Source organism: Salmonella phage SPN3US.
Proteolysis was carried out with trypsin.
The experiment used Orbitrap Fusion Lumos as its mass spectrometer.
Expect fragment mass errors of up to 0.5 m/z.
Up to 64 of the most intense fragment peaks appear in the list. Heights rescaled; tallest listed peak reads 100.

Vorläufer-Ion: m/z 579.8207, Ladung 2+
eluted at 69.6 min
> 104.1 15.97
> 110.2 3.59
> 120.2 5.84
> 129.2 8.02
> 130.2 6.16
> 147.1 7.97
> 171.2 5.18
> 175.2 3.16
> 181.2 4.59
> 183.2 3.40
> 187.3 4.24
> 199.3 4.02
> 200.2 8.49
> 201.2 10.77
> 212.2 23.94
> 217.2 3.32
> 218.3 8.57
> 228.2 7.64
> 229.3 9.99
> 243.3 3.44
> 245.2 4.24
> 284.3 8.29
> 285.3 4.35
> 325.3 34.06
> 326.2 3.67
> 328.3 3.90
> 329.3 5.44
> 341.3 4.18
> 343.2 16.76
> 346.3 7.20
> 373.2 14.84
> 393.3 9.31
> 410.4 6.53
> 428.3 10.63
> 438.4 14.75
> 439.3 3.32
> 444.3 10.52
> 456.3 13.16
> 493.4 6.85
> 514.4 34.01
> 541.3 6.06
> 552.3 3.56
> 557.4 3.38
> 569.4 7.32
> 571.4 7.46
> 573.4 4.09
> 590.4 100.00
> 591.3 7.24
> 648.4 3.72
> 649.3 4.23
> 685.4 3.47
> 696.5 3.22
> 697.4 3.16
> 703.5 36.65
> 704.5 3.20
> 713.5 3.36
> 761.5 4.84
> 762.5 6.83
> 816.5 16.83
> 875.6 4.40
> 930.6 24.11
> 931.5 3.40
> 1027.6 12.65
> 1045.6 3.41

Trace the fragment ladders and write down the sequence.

The precursor appears at m/z 579.8207 with charge 2+; its neutral mass is 1157.627 Da.

y ions: C-terminus first, starting mass water plus a proton (19.018):
y1 147.1: +128.1 = K/Q
y2 218.3: +71.2 = A
y3 346.3: +128.0 = K/Q
y4 493.4: +147.1 = F
y5 590.4: +97.0 = P
y6 703.5: +113.1 = L/I
y7 816.5: +113.0 = L/I
y8 930.6: +114.1 = N
y9 1027.6: +97.0 = P
The whole peptide (MH+) lies 131.0 above the last y ion, matching M

The b-ion series, read from the N-terminus, with a start of 1.007 (one proton):
b2 229.3: +228.3 = maybe D + L/I, or E + V, or M + P, or N + N; order not shown
b3 343.2: +113.9 = N
b4 456.3: +113.1 = L/I
b5 569.4: +113.1 = L/I

Matched peptide: MPNLLPFQAK. Calculated mass: 1157.627 Da. The steps do not tell L from I or K from Q, so the letters chosen there are not shown by the ladders.

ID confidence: 0.99
Interpreted peaks: 120.2 = immonium F, 129.2 = y1-H2O, 147.1 = y1, 200.2 = y2-H2O, 201.2 = a2 or y2-NH3, 218.3 = y2, 229.3 = b2, 325.3 = b3-H2O, 328.3 = y3-H2O, 329.3 = y3-NH3, 343.2 = b3, 346.3 = y3, 428.3 = a4, 438.4 = b4-H2O, 456.3 = b4, 493.4 = y4, 514.4 = y9++, 541.3 = a5, 552.3 = b5-NH3, 569.4 = b5, 573.4 = y5-NH3, 590.4 = y5, 591.3 = y5 isotope, 648.4 = b6-H2O, 685.4 = y6-H2O, 703.5 = y6, 704.5 = y6 isotope, 816.5 = y7, 930.6 = y8, 931.5 = y8 isotope, 1027.6 = y9